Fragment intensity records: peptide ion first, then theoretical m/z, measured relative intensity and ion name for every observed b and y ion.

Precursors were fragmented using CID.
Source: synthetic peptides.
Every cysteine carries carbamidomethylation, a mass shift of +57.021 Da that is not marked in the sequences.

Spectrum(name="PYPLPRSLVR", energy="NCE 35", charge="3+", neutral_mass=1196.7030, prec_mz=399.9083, mz=[175.119, 261.123, 274.187, 315.706, 358.176, 362.711, 364.232, 387.271, 406.227, 420.774, 462.769, 469.301, 474.303, 512.303, 550.832, 727.457, 924.530], rel_int=[1, 9, 1, 1, 1, 1, 1, 1, 1, 1, 1, 100, 1, 1, 7, 1, 1], label=["y1+", "b2+", "y2+", "y5++", "b3+", "b6++", "y6++", "y3+", "b7++", "y7++", "b8++", "y8++", "y4+", "b9++", "y9++", "y6+", "b8+"])

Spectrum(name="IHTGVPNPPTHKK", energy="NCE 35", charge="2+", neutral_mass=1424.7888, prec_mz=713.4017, mz=[251.150, 275.208, 303.174, 352.198, 409.219, 457.248, 508.288, 509.296, 513.314, 537.806, 610.367, 640.349, 656.860, 707.420, 719.383, 821.463, 918.516, 1014.537, 1017.584, 1074.605, 1151.596, 1175.653, 1279.691], rel_int=[22, 1, 1, 9, 3, 1, 58, 11, 1, 2, 4, 21, 7, 12, 1, 3, 100, 1, 4, 18, 4, 42, 1], label=["b2+", "y2+", "b6++", "b3+", "b4+", "b9++", "b5+", "y9++", "y4+", "y10++", "y5+", "b12++", "y12++", "y6+", "b7+", "y7+", "y8+", "b10+", "y9+", "y10+", "b11+", "y11+", "b12+"])

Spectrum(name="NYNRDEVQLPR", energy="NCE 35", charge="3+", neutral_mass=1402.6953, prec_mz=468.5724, mz=[175.119, 193.132, 257.161, 272.172, 274.632, 278.114, 306.695, 332.146, 385.256, 392.156, 396.667, 428.730, 446.201, 506.780, 510.231, 513.314, 548.258, 563.802, 566.773, 612.383, 615.299, 645.333, 663.284, 741.425, 792.327, 856.452, 891.396, 1019.454, 1132.538], rel_int=[2, 1, 9, 18, 2, 17, 8, 2, 40, 1, 11, 7, 36, 4, 27, 82, 1, 100, 10, 9, 1, 13, 1, 1, 14, 1, 8, 1, 1], label=["y1+", "y3++", "y4++", "y2+", "b4++", "b2+", "y5++", "b5++", "y3+", "b3+", "b6++", "y7++", "b7++", "y8++", "b8++", "y4+", "b4+", "y9++", "b9++", "y5+", "b10++", "y10++", "b5+", "y6+", "b6+", "y7+", "b7+", "b8+", "b9+"])

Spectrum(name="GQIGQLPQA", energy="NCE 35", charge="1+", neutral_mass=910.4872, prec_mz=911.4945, mz=[299.171, 315.166, 356.193, 428.250, 484.251, 556.309, 597.336, 613.330, 694.388, 726.414, 822.447, 854.473], rel_int=[6, 17, 1, 11, 3, 1, 100, 5, 2, 22, 15, 1], label=["b3+", "y3+", "b4+", "y4+", "b5+", "y5+", "b6+", "y6+", "b7+", "y7+", "b8+", "y8+"])

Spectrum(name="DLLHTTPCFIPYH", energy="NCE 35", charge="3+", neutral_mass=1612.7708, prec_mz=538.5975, mz=[156.077, 208.600, 229.118, 240.134, 265.142, 319.140, 338.676, 341.182, 342.202, 389.708, 416.193, 418.692, 467.218, 469.724, 479.261, 529.277, 543.258, 580.309, 599.800, 636.795, 648.326, 676.345, 681.357, 693.337, 729.858, 749.879, 778.409, 836.376, 933.429, 938.440, 1034.476, 1085.508, 1135.524, 1198.593], rel_int=[1, 1, 4, 1, 5, 1, 8, 1, 1, 3, 70, 1, 100, 50, 1, 43, 10, 1, 43, 5, 1, 51, 37, 36, 1, 1, 1, 4, 1, 10, 1, 14, 1, 1], label=["y1+", "y3++", "b2+", "b4++", "y4++", "y2+", "y5++", "b6++", "b3+", "b7++", "y3+", "y6++", "y7++", "b8++", "b4+", "y4+", "b9++", "b5+", "b10++", "y10++", "b11++", "y5+", "b6+", "y11++", "b12++", "y12++", "b7+", "y6+", "y7+", "b8+", "y8+", "b9+", "y9+", "b10+"])

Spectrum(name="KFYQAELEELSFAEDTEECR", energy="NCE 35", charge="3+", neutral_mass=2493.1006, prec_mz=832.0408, mz=[276.171, 284.150, 297.121, 335.150, 347.645, 405.158, 439.234, 464.192, 469.680, 505.198, 505.253, 567.293, 578.732, 593.235, 622.248, 626.316, 638.330, 669.832, 678.790, 694.282, 743.312, 743.367, 767.372, 778.885, 807.833, 809.309, 843.406, 864.375, 880.456, 900.920, 928.896, 938.352, 951.444, 964.415, 1009.389, 1009.499, 1015.965, 1028.444, 1080.486, 1109.976, 1138.542, 1156.458, 1160.502, 1243.490, 1251.626, 1338.658, 1356.574, 1485.616, 1485.726, 1556.763, 1685.806], rel_int=[4, 1, 1, 22, 3, 2, 5, 46, 4, 9, 9, 11, 15, 47, 14, 24, 14, 26, 18, 46, 38, 38, 39, 83, 17, 93, 25, 13, 18, 68, 14, 100, 67, 8, 89, 89, 46, 12, 71, 8, 24, 19, 45, 15, 17, 15, 3, 4, 4, 4, 2], label=["b2+", "b4++", "y4++", "y2+", "y5++", "y6++", "b3+", "y3+", "y7++", "y8++", "b8++", "b4+", "y9++", "y4+", "y10++", "b10++", "b5+", "b11++", "y11++", "y5+", "y12++", "b12++", "b6+", "b13++", "y13++", "y6+", "b14++", "y14++", "b7+", "b15++", "y15++", "y7+", "b16++", "y16++", "y8+", "b8+", "b17++", "y17++", "b18++", "y18++", "b9+", "y9+", "b19++", "y10+", "b10+", "b11+", "y11+", "y12+", "b12+", "b13+", "b14+"])

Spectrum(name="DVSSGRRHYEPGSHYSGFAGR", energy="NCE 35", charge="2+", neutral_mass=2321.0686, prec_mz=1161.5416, mz=[389.167, 450.246, 507.267, 594.281, 594.299, 602.289, 671.318, 714.321, 714.834, 757.363, 758.390, 783.364, 860.901, 864.896, 894.422, 895.449, 908.411, 936.922, 938.951, 967.462, 981.454, 1010.978, 1038.475, 1045.975, 1054.494, 1058.513, 1074.486, 1104.028, 1135.528, 1187.555, 1264.571, 1284.608, 1341.629, 1427.634, 1428.661, 1564.693, 1565.720, 1720.794, 1728.784, 1815.816, 1872.837, 1933.917], rel_int=[1, 1, 1, 1, 1, 2, 1, 1, 1, 1, 2, 1, 4, 1, 2, 1, 1, 1, 1, 3, 2, 3, 2, 3, 3, 5, 54, 100, 36, 10, 1, 1, 1, 2, 2, 6, 6, 1, 1, 1, 1, 1], label=["b4+", "y4+", "y5+", "b10++", "y6+", "b6+", "b12++", "y13++", "b13++", "y7+", "b7+", "b14++", "y15++", "b15++", "y8+", "b8+", "b16++", "b17++", "y16++", "y17++", "y9+", "y18++", "y10+", "b19++", "y19++", "b9+", "b20++", "y20++", "y11+", "b10+", "y12+", "b11+", "b12+", "y13+", "b13+", "y14+", "b14+", "y15+", "b15+", "b16+", "b17+", "y17+"])

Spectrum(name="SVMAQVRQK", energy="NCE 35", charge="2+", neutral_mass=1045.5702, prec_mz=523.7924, mz=[147.113, 187.108, 275.171, 318.148, 329.703, 365.222, 389.185, 430.742, 431.272, 450.740, 480.276, 517.244, 530.341, 616.312, 658.399, 729.437, 772.413, 860.477, 900.472, 959.545], rel_int=[1, 9, 2, 9, 1, 9, 4, 100, 100, 1, 6, 3, 11, 2, 19, 26, 7, 23, 7, 1], label=["y1+", "b2+", "y2+", "b3+", "y5++", "y6++", "b4+", "y7++", "y3+", "b8++", "y8++", "b5+", "y4+", "b6+", "y5+", "y6+", "b7+", "y7+", "b8+", "y8+"])

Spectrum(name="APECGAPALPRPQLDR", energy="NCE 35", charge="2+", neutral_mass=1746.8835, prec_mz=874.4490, mz=[290.146, 298.140, 403.230, 458.170, 515.192, 531.289, 533.312, 581.838, 586.229, 609.308, 617.357, 628.341, 645.867, 673.338, 683.282, 725.883, 754.319, 784.442, 787.393, 790.404, 867.403, 881.495, 964.456, 994.579, 1065.616, 1120.557, 1162.669, 1217.609, 1233.706, 1290.728, 1345.668, 1450.758, 1458.752, 1573.779], rel_int=[1, 2, 2, 3, 8, 3, 2, 16, 12, 2, 6, 96, 8, 3, 6, 100, 6, 2, 6, 71, 5, 1, 1, 5, 1, 20, 4, 3, 1, 1, 2, 1, 2, 73], label=["y2+", "b3+", "y3+", "b4+", "b5+", "y4+", "y9++", "y10++", "b6+", "b12++", "y11++", "y5+", "y12++", "b13++", "b7+", "y13++", "b8+", "y6+", "b15++", "y14++", "b9+", "y7+", "b10+", "y8+", "y9+", "b11+", "y10+", "b12+", "y11+", "y12+", "b13+", "y13+", "b14+", "b15+"])

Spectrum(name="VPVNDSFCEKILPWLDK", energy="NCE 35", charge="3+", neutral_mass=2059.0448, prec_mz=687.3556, mz=[197.128, 262.140, 281.155, 296.197, 329.682, 375.224, 386.224, 410.240, 506.813, 525.267, 561.303, 571.334, 612.299, 645.313, 651.350, 658.356, 701.855, 724.884, 750.382, 759.367, 768.400, 771.440, 825.913, 843.421, 882.935, 884.524, 899.963, 919.398, 932.469, 957.477, 980.995, 1012.619, 1048.440, 1141.662, 1176.535, 1289.620, 1301.692, 1402.703, 1448.761, 1535.793], rel_int=[3, 3, 1, 3, 1, 2, 1, 2, 5, 6, 1, 2, 3, 12, 4, 34, 6, 4, 1, 3, 23, 18, 21, 5, 94, 56, 6, 2, 100, 15, 43, 2, 6, 2, 3, 1, 1, 2, 1, 1], label=["b2+", "y2+", "y4++", "b3+", "y5++", "y3+", "y6++", "b4+", "y8++", "b5+", "y4+", "y9++", "b6+", "b11++", "y10++", "y5+", "b12++", "y11++", "b13++", "b7+", "y12++", "y6+", "y13++", "b14++", "y14++", "y7+", "b15++", "b8+", "y15++", "b16++", "y16++", "y8+", "b9+", "y9+", "b10+", "b11+", "y10+", "b12+", "y11+", "y12+"])